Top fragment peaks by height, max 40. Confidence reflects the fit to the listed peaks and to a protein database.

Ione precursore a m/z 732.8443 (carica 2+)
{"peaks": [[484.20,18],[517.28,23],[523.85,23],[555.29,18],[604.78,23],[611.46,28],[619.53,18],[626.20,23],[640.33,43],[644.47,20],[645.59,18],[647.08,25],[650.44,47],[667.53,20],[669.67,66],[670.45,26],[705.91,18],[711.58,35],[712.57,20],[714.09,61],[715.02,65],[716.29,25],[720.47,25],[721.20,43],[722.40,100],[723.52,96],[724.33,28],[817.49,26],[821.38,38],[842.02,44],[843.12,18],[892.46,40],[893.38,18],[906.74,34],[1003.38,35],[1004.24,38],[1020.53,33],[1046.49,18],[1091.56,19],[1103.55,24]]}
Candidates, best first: {"EMLAGAAVMDEATR": "90%"}
Modifications: none; Molecular formula: C59H101N17O22S2; Calculated mass: 1463.6748 Da; Precursor mass error: -0.5 ppm; Explained intensity: 24%; Bonds covered: 5 of 13; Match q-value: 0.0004; Protein's organism: Ceratopteris richardii; Residues the ladder does not order: E1-L3, G5-A6, M9-R14
Fragment annotation: 722.40 (y6), 821.38 (y7), 892.46 (y8), 1020.53 (y10), 1091.56 (y11), 644.47 (b7), 484.20 (b5-H2O), 555.29 (b6-H2O), 626.20 (b7-H2O), 893.38 (y8 iso1)

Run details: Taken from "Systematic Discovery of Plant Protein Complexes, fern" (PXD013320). Biological source: Ceratopteris richardii. Experimental condition: run type: fraction series; material: frond extract; extract: native extract, size exclusion chromatography. Protein digestion was performed with trypsin. Measured on Orbitrap Fusion. Low-resolution MS/MS; allow 0.5 m/z on fragment masses.